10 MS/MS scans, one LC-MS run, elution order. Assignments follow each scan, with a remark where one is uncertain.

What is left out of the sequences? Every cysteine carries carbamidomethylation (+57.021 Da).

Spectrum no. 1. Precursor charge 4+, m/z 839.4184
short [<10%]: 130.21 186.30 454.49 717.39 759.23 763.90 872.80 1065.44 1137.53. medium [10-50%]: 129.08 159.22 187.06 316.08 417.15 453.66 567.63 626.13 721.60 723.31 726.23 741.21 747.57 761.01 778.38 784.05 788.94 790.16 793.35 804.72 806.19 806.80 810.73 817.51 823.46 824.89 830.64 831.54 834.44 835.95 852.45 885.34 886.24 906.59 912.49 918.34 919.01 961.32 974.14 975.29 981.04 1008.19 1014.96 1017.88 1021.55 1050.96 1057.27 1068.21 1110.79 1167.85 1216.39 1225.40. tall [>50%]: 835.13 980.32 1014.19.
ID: DAETGEVVWKRPVIEGHMGELN(+0.98)GKPSTMTGK
Match confidence: 0.98
Molecular formula: C144H232N40O48S2 | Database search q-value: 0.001
Labelled peaks: 721.60 -> y(7), 906.59 -> y(9), 1021.55 -> y(10), 823.46 -> y(16)^2, 747.57 -> y(21)^3, 852.45 -> y(23)^3, 885.34 -> y(24)^3, 918.34 -> y(25)^3, 980.32 -> y(27)^3, 1014.19 -> y(28)^3, 1057.27 -> y(29)^3, 316.08 -> b(3), 417.15 -> b(4), 1167.85 -> b(21)^2, 1225.40 -> b(22)^2, 186.30 -> y(2)-H2O, 1216.39 -> b(22)-H2O^2, 1017.88 -> b(28)^3 or b(18)^2, 835.13 -> p-H2O^4, 159.22 -> imm(W)

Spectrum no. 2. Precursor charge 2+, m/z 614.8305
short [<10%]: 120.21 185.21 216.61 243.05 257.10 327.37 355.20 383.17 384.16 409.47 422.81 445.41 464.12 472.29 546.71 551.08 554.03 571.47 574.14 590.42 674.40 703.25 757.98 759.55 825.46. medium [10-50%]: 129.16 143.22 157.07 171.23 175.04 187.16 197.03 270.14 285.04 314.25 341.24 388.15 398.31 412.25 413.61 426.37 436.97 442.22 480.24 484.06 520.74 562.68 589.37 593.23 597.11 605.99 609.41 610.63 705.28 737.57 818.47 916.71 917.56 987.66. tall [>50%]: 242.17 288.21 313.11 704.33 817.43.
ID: AAVAVLN(+0.98)GEDLR
Match confidence: 0.98
Molecular formula: C52H89N15O19 | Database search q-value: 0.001
Labelled peaks: 175.04 -> y(1), 288.21 -> y(2), 589.37 -> y(5), 704.33 -> y(6), 817.43 -> y(7), 409.47 -> y(7)^2, 916.71 -> y(8), 987.66 -> y(9), 143.22 -> b(2), 242.17 -> b(3), 313.11 -> b(4), 412.25 -> b(5), 157.07 -> y(1)-H2O, 270.14 -> y(2)-H2O, 384.16 -> a(5), 605.99 -> p-H2O^2, 590.42 -> y(5) 13C, 705.28 -> y(6) 13C, 818.47 -> y(7) 13C, 917.56 -> y(8) 13C

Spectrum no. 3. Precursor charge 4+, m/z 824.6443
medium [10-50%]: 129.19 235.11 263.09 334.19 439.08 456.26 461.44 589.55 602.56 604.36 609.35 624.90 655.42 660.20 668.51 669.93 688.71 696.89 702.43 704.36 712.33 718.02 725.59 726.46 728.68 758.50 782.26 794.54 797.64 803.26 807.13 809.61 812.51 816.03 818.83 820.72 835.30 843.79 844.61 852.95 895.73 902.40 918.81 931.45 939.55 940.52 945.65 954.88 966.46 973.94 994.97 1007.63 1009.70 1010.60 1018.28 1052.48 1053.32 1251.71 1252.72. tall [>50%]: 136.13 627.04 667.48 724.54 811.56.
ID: VYGQQQVMAHQM(+15.99)SISMAQSYAQSGPNPALR with an M+1 precursor
Match confidence: 0.45
Runners-up: VYGQQQVM(+15.99)AHQMSISMAQSYAQSGPNPALR with an M+1 precursor - 0.35; VYGQQQVMAHQMSISM(+15.99)AQSYAQSGPNPALR with an M+1 precursor - 0.10
These differ only in where the modification sits.
Labelled peaks, taking the likeliest candidate: 456.26 -> y(4), 667.48 -> y(6), 724.54 -> y(7), 811.56 -> y(8), 939.55 -> y(9), 1010.60 -> y(10), 263.09 -> b(2), 704.36 -> b(6), 809.61 -> b(14)^2, 852.95 -> b(15)^2, 918.81 -> b(16)^2, 1018.28 -> b(18)^2, 235.11 -> a(2), 136.13 -> imm(Y), 668.51 -> y(6) 13C, 725.59 -> y(7) 13C, 812.51 -> y(8) 13C

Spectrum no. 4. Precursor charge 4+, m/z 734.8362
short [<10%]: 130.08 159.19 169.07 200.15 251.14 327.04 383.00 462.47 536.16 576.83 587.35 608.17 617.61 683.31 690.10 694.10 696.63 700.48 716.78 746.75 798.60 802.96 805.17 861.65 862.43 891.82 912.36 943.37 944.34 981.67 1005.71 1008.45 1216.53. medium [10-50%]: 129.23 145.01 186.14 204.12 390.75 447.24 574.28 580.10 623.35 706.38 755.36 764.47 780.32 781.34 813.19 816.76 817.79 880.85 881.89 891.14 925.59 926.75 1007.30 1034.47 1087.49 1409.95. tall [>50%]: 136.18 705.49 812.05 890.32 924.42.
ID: (+43.01)-TPHDEWDYAGVNVMMLSEQKDKDGK
Match confidence: 0.60
Labelled peaks: 204.12 -> y(2), 447.24 -> y(4), 1034.47 -> y(9), 574.28 -> y(10)^2, 1409.95 -> y(12), 705.49 -> y(12)^2, 812.05 -> y(14)^2, 861.65 -> y(15)^2, 890.32 -> y(16)^2, 617.61 -> y(17)^3, 1007.30 -> y(18)^2, 145.01 -> b(1), 623.35 -> b(5), 924.42 -> b(7), 1087.49 -> b(8), 580.10 -> b(9)^2, 608.17 -> b(10)^2, 764.47 -> b(13)^2, 129.23 -> y(1)-H2O, 186.14 -> y(2)-H2O, 696.63 -> y(12)-H2O^2, 802.96 -> y(14)-H2O^2, 755.36 -> y(13)^2 or b(13)-H2O^2, 136.18 -> imm(Y), 159.19 -> imm(W)

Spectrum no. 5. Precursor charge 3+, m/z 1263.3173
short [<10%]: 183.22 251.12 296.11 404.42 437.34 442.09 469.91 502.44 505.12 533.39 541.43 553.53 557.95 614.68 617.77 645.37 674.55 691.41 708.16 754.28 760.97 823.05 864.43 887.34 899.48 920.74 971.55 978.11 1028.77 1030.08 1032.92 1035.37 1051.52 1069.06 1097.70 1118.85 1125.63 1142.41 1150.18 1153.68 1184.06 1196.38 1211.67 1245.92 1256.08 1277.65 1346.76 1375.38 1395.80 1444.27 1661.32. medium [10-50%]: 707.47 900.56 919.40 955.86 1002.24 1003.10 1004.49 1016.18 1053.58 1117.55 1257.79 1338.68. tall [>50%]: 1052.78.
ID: VQQALAYTSEHLQLTPPPQIGTPAQPTPASEMGTVK with an M+1 precursor
Match confidence: 0.45
Labelled peaks: 404.42 -> y(4), 919.40 -> y(9), 1117.55 -> y(11), 707.47 -> y(14)^2, 955.86 -> y(19)^2, 1004.49 -> y(20)^2, 1052.78 -> y(21)^2, 1395.80 -> y(14)-H2O, 1211.67 -> b(11)-NH3, 1375.38 -> b(26)-H2O^2

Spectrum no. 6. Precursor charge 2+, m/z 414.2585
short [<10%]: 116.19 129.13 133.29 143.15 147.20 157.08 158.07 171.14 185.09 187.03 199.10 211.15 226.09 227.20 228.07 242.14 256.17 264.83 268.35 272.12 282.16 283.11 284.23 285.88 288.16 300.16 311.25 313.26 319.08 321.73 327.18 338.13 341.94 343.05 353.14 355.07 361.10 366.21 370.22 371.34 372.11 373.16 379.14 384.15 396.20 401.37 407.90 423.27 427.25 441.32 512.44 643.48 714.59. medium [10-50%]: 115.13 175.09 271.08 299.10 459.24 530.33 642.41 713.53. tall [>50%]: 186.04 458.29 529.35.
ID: (+43.01)-AALAGLLR
Match confidence: 0.80
Labelled peaks: 175.09 -> y(1), 288.16 -> y(2), 401.37 -> y(3), 458.29 -> y(4), 529.35 -> y(5), 642.41 -> y(6), 713.53 -> y(7), 115.13 -> b(1), 186.04 -> b(2), 299.10 -> b(3), 370.22 -> b(4), 157.08 -> y(1)-H2O, 384.15 -> y(3)-NH3, 441.32 -> y(4)-NH3, 271.08 -> a(3) or y(2)-NH3, 459.24 -> y(4) 13C, 530.33 -> y(5) 13C, 643.48 -> y(6) 13C, 714.59 -> y(7) 13C

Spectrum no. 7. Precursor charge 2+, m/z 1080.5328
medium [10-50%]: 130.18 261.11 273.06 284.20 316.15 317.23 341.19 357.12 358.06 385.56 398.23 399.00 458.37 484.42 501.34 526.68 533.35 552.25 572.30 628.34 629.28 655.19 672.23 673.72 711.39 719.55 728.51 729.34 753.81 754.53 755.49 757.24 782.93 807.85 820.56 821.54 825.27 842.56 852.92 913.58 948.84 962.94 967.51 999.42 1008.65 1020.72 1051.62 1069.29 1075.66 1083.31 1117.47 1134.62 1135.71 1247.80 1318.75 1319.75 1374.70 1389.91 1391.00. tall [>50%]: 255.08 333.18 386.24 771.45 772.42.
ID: (+43.01)-TQLDGNVAALNAETGETVWK
Match confidence: 0.90
Molecular formula: C92H146N26O34 | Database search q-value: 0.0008
Labelled peaks: 333.18 -> y(2), 533.35 -> y(4), 719.55 -> y(6), 820.56 -> y(7), 1020.72 -> y(9), 1134.62 -> y(10), 1247.80 -> y(11), 1318.75 -> y(12), 1389.91 -> y(13), 273.06 -> b(2), 386.24 -> b(3), 501.34 -> b(4), 672.23 -> b(6), 771.45 -> b(7), 842.56 -> b(8), 913.58 -> b(9), 130.18 -> y(1)-NH3, 316.15 -> y(2)-NH3, 255.08 -> b(2)-H2O, 484.42 -> b(4)-NH3, 655.19 -> b(6)-NH3, 754.53 -> b(7)-NH3, 825.27 -> b(8)-NH3, 1008.65 -> b(10)-H2O or y(19)^2, 755.49 -> b(7)-NH3 13C, 772.42 -> b(7) 13C, 1319.75 -> y(12) 13C

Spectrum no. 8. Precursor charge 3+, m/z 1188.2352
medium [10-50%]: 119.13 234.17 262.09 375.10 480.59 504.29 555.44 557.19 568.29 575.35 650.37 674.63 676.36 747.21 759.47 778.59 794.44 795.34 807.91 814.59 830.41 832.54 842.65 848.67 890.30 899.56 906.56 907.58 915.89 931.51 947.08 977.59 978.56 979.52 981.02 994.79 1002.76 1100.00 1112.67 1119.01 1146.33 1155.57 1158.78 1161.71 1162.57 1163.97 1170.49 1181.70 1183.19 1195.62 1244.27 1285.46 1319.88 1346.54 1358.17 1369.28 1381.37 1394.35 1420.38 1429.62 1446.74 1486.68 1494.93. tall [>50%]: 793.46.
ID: TCIEAMAATQGGTQSLHTN(+0.98)ALDEALALPTDFSAR
Match confidence: 0.50
Runners-up: TCIEAMAATQ(+0.98)GGTQSLHTNALDEALALPTDFSAR - 0.10; TCIEAMAATQGGTQSLHTNALDEALALPTDFSAR with an M+1 precursor - 0.10; TCIEAMAATQGGTQ(+0.98)SLHTNALDEALALPTDFSAR - 0.10
Labelled peaks, taking the likeliest candidate: 793.46 -> y(7), 906.56 -> y(8), 977.59 -> y(9), 1161.71 -> y(11), 1358.17 -> y(26)^2, 1429.62 -> y(28)^2, 1494.93 -> y(29)^2, 262.09 -> b(2), 375.10 -> b(3), 504.29 -> b(4), 575.35 -> b(5), 1420.38 -> y(28)-H2O^2, 759.47 -> b(7)-H2O, 830.41 -> b(8)-H2O, 931.51 -> b(9)-H2O, 234.17 -> a(2), 794.44 -> y(7) 13C

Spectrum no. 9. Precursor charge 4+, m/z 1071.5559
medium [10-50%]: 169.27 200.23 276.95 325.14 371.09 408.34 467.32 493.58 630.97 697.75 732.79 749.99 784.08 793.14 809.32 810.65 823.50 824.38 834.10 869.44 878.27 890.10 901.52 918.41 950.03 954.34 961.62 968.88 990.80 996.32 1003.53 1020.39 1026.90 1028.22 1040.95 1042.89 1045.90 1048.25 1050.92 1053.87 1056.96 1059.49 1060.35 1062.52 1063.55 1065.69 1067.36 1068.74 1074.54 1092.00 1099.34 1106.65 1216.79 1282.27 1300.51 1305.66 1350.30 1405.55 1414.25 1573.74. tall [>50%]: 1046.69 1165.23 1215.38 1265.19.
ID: NIAGLADQYLSNPVQVAVTPVATTAERVDQQ(+0.98)VIFCHTGAK
Match confidence: 0.35
Runners-up: NIAGLADQYLSNPVQVAVTPVATTAERVDQ(+0.98)QVIFCHTGAK - 0.30; NIAGLADQYLSNPVQVAVTPVATTAERVDQQVIFCHTGAK with an M+1 precursor - 0.05
Labelled peaks, taking the likeliest candidate: 467.32 -> y(8)^2, 1165.23 -> y(21)^2, 1215.38 -> y(22)^2, 810.65 -> y(22)^3, 1265.19 -> y(23)^2, 1300.51 -> y(24)^2, 1350.30 -> y(25)^2, 1414.25 -> y(26)^2, 1046.69 -> y(29)^3, 1059.49 -> b(10), 630.97 -> b(12)^2, 793.14 -> b(15)^2, 1026.90 -> b(20)^2, 200.23 -> a(2) or y(2)-H2O, 1060.35 -> b(10) 13C

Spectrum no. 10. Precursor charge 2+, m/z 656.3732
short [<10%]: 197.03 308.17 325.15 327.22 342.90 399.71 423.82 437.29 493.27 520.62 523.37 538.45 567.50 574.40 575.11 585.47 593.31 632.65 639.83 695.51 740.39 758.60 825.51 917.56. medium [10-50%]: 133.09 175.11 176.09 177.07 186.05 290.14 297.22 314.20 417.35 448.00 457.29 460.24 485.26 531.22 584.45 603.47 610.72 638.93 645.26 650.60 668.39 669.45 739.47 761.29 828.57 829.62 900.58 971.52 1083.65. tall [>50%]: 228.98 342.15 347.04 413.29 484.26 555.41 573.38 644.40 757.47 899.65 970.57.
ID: (+43.01)-GQLAAALALLGDR
Match confidence: 0.90
Molecular formula: C56H98N18O18 | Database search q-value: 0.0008
Labelled peaks: 175.11 -> y(1), 290.14 -> y(2), 347.04 -> y(3), 460.24 -> y(4), 573.38 -> y(5), 644.40 -> y(6), 757.47 -> y(7), 828.57 -> y(8), 899.65 -> y(9), 970.57 -> y(10), 1083.65 -> y(11), 228.98 -> b(2), 342.15 -> b(3), 413.29 -> b(4), 484.26 -> b(5), 555.41 -> b(6), 668.39 -> b(7), 739.47 -> b(8), 325.15 -> b(3)-NH3, 314.20 -> a(3), 485.26 -> b(5) 13C, 574.40 -> y(5) 13C, 645.26 -> y(6) 13C, 669.45 -> b(7) 13C, 740.39 -> b(8) 13C, 758.60 -> y(7) 13C, 829.62 -> y(8) 13C, 900.58 -> y(9) 13C, 971.52 -> y(10) 13C

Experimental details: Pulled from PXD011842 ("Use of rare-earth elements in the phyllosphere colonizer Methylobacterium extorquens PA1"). This sample is of Methylorubrum extorquens PA1 origin. Sample conditions: strain: PA1; material: bacterial cells; setting: in planta (Arabidopsis thaliana phyllosphere). The proteins had been digested by trypsin. Fragmentation was carried out by HCD, with Orbitrap Fusion as the instrument. MS2 resolution: low (0.5 m/z tolerance).